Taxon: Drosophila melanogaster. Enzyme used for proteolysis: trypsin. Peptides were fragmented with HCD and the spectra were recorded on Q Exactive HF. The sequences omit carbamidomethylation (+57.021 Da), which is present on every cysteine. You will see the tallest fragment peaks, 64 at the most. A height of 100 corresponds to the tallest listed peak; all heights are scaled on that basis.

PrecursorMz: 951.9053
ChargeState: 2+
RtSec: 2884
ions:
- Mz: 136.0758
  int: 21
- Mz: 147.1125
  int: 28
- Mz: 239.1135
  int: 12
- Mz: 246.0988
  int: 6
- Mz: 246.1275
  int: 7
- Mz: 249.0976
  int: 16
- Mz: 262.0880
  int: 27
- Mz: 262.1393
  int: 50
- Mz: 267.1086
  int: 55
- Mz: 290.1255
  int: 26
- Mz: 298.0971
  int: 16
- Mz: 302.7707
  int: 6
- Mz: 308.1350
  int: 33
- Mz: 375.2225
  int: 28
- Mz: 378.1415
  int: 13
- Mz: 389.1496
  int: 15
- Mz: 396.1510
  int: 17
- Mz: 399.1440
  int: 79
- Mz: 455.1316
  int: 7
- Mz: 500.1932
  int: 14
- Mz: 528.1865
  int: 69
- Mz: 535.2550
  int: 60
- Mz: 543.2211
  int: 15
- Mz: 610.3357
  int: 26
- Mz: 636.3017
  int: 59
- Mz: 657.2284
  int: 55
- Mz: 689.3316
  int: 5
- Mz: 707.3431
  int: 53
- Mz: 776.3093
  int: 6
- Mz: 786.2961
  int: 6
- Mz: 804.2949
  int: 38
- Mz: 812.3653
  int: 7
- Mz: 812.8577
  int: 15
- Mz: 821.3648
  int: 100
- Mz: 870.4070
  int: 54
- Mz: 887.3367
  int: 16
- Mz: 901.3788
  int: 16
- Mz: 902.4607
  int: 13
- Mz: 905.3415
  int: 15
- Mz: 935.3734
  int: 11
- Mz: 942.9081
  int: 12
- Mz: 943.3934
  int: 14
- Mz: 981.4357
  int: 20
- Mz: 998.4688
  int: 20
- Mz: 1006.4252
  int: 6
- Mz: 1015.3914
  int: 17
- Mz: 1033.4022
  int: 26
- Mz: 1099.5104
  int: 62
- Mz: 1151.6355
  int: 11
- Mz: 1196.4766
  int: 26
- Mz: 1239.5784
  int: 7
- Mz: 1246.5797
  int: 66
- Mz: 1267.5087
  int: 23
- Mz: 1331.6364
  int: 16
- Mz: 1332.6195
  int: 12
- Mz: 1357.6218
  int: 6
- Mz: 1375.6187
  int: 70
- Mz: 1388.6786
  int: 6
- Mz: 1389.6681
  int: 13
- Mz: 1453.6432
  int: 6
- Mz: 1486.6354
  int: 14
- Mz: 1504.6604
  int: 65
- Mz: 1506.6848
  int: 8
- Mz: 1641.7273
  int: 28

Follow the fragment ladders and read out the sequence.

Precursor m/z 951.9053, charge 2+, neutral mass 1901.796 Da.

y-ion ladder, read starting at the C-terminus, from H2O plus a proton (19.018):
y1 147.1125: +128.0947 = K
y2 262.1393: +115.0268 = D
y3 375.2225: +113.0832 = L/I
y4 535.2550: +160.0325 = C(+57.02)
y5 636.3017: +101.0467 = T
y6 707.3431: +71.0414 = A
y7 870.4070: +163.0639 = Y
y8 998.4688: +128.0618 = Q
y9 1099.5104: +101.0416 = T
y10 1246.5797: +147.0693 = F
y11 1375.6187: +129.0390 = E
y12 1504.6604: +129.0417 = E
y13 1641.7273: +137.0669 = H
What remains between the final y ion and the whole peptide (MH+)? 261.08 = a gap that may be C(+57.02) + T, or M(+15.99) + N (this step gives no order)

b series, N-terminal end first, starting from the mass of a proton (1.007):
b2 262.0880: +261.0807 = a gap that may be C(+57.02) + T, or M(+15.99) + N (this step gives no order)
b3 399.1440: +137.0560 = H
b4 528.1865: +129.0425 = E
b5 657.2284: +129.0419 = E
b6 804.2949: +147.0665 = F
b7 905.3415: +101.0466 = T
b8 1033.4022: +128.0607 = Q
b9 1196.4766: +163.0744 = Y
b10 1267.5087: +71.0321 = A

These steps get as far as [261.0807]HEEFTQYATCLDK, leaving the gaps open. L stands for leucine or isoleucine, which have the same mass.

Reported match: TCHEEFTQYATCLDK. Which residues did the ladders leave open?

Gap 261.0807 -> TC[Carbamidomethyl] (261.078)
Peptide mass: 1901.792 Da (calculated).

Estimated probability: 99%
Fragment ions:
147.1125	y1
262.1393	y2
375.2225	y3
535.2550	y4
636.3017	y5
707.3431	y6
870.4070	y7
998.4688	y8
1099.5104	y9
1246.5797	y10
1375.6187	y11
1504.6604	y12
1641.7273	y13
821.3648	y13^2
901.3788	y14^2
262.0880	b2
399.1440	b3
528.1865	b4
657.2284	b5
804.2949	b6
905.3415	b7
1033.4022	b8
1196.4766	b9
1267.5087	b10
689.3316	y6-H2O
981.4357	y8-NH3
1357.6218	y11-H2O
1486.6354	y12-H2O
812.3653	y13-H2O^2
812.8577	y13-NH3^2
786.2961	b6-H2O
887.3367	b7-H2O
1015.3914	b8-H2O
500.1932	a4
942.9081	p-H2O^2
943.3934	p-NH3^2
239.1135	int HE-CO
249.0976	int HE-H2O
267.1086	int HE
298.0971	int CH
378.1415	int HEE-H2O
389.1496	int CLD
396.1510	int HEE
543.2211	int HEEF
136.0758	Y immonium